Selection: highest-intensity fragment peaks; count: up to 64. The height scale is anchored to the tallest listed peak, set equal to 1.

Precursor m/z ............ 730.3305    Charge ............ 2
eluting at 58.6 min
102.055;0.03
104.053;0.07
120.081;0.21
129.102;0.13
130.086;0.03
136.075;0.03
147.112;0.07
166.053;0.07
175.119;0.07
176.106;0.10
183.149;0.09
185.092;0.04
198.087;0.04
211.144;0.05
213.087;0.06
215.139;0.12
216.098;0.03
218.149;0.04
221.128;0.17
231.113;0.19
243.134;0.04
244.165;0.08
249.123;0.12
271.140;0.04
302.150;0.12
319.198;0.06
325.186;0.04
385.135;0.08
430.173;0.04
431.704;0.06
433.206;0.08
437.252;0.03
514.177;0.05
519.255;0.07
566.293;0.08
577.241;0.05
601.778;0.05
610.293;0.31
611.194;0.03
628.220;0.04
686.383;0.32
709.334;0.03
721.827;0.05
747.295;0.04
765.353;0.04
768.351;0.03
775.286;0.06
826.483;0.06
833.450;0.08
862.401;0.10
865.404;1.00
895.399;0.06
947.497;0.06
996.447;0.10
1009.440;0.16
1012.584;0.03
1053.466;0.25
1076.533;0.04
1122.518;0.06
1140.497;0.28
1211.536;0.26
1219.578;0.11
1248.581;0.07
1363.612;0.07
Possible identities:
- FTASGMPSDEYVR	99%
Mods: none
Calculated mass: 1458.6449 Da
Cleavages seen: 9 of 12
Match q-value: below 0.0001
Residues whose order the peaks leave open: F1-T2, S8-D9, Y11-V12
Interpreted peaks: 865.40 is y7, 1140.50 is y10, 1211.54 is y11, 1053.47 is y9, 120.08 is imm(F), 231.11 is b2-H2O, 221.13 is a2, 249.12 is b2, 302.15 is b3-H2O, 996.45 is y8, 433.21 is y7²⁺, 566.29 is y4, 175.12 is y1, 104.05 is imm(M), 577.24 is b6-H2O, 185.09 is int PS, 198.09 is int ASG-H2O, 216.10 is int ASG, 102.06 is imm(E), 768.35 is y6, 136.08 is imm(Y), 437.25 is y3

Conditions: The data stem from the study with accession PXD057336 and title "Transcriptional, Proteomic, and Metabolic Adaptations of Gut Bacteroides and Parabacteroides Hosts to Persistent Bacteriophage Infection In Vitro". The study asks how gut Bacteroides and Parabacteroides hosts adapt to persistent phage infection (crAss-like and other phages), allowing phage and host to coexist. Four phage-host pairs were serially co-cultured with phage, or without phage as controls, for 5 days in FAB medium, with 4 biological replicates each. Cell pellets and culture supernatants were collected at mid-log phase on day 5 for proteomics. The enzyme used for digestion was trypsin. How were the spectra acquired? On Orbitrap Exploris 480, using HCD.